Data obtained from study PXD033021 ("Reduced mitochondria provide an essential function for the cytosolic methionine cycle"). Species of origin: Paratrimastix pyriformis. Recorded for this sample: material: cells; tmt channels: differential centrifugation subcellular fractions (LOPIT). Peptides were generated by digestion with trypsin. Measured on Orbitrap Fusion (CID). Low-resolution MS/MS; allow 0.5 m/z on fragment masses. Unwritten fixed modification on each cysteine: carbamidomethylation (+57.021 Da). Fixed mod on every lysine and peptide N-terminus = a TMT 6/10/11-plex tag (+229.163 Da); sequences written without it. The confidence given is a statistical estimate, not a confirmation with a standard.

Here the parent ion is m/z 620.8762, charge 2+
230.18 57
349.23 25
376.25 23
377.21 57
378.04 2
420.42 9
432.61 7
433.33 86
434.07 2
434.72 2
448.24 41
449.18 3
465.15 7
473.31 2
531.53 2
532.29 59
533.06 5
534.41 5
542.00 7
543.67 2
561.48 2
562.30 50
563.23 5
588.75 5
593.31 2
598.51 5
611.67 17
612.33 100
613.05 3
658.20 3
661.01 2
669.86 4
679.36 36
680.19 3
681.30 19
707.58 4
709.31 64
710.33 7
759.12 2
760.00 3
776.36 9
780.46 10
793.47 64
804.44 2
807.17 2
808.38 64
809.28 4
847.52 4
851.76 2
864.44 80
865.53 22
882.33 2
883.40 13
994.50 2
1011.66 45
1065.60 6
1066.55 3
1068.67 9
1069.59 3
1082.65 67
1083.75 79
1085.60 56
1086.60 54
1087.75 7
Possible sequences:
  FANFVGK [high]
Mods: only the fixed ones; Chemical formula: C54[13C]8H95N11[15N]2O13; Precursor error: -0.2 ppm; Intensity explained: 61%; Protein match: Beta-amylase (PAPYR_7290, A0ABQ8UFY0); Taxon: Paratrimastix pyriformis
What each peak is:
* 612.33 = p-H2O++
* 433.33 = y2
* 864.44 = y6
* 793.47 = y5
* 808.38 = b5
* 709.31 = b4
* 532.29 = y3
* 377.21 = b1
* 562.30 = b3
* 448.24 = b2
* 679.36 = y4
* 349.23 = a1
* 376.25 = y1
* 681.30 = a4
* 780.46 = a5
* 776.36 = y5-NH3
* 420.42 = a2
* 710.33 = b4 isotope
* 534.41 = a3
* 563.23 = b3 isotope
* 809.28 = b5 isotope
* 680.19 = y4 isotope
* 449.18 = b2 isotope
* 378.04 = b1 isotope